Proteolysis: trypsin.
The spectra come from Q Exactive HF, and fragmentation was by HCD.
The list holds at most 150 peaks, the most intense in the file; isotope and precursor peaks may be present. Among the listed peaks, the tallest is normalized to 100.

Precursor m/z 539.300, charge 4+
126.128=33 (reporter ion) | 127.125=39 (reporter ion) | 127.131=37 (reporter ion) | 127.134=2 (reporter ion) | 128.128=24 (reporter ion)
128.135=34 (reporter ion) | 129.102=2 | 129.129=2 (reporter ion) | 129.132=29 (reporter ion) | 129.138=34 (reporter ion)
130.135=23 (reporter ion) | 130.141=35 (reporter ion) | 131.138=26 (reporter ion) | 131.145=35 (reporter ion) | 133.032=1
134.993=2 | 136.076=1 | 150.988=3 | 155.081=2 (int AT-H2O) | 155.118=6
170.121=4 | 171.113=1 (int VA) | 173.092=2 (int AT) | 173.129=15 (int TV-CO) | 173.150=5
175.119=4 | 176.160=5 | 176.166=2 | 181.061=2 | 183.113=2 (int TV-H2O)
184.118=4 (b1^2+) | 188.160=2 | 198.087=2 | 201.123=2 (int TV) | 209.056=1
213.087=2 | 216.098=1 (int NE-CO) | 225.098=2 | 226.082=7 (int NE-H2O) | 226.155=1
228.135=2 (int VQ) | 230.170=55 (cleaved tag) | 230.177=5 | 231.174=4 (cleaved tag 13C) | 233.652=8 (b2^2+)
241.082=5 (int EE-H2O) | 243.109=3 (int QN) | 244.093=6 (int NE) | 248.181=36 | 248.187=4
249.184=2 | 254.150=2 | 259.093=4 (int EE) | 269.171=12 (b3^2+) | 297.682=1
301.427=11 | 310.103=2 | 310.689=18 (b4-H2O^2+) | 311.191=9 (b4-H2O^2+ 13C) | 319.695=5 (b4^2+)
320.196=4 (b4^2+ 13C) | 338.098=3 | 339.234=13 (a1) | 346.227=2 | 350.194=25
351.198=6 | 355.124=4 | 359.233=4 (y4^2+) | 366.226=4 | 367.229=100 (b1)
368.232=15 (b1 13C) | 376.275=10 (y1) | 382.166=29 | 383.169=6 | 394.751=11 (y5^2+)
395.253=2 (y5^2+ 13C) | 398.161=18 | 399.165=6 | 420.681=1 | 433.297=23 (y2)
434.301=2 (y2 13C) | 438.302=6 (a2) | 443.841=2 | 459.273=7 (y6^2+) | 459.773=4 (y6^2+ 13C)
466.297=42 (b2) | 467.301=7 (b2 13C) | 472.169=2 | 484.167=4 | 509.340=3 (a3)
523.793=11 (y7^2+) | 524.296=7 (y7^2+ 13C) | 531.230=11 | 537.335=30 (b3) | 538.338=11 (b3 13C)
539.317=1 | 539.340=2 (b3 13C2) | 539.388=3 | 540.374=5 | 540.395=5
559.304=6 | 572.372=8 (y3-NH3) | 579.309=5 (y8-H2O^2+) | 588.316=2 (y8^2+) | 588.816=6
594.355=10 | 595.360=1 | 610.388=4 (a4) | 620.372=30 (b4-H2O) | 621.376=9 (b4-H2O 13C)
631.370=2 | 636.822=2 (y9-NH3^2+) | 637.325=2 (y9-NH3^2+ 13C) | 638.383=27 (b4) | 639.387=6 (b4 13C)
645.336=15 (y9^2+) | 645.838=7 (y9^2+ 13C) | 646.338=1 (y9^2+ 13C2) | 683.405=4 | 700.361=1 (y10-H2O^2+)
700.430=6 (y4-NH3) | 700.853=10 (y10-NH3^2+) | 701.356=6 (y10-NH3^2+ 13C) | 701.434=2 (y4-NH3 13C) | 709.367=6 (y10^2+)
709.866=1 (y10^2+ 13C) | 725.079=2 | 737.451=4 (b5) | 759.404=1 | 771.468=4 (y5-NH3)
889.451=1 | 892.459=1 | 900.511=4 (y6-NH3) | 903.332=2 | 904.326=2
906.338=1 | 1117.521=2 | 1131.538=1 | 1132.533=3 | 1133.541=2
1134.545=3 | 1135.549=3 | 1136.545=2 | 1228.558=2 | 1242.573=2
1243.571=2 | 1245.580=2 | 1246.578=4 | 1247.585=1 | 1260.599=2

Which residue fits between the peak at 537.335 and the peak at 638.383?
Between the peaks lies a gap of 101.048, matching threonine (T), for which the residue mass is 101.048.

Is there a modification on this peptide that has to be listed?
Yes, the peptide bears a TMT 6/10/11-plex tag on the N-terminus and a TMT 6/10/11-plex tag on K15.

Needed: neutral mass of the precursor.
2153.171 Da, obtained as 4 × (m/z − 1.00728).

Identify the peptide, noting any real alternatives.
(+229.16)-HVATVQNEEEAQRGK(+229.16) (0.99)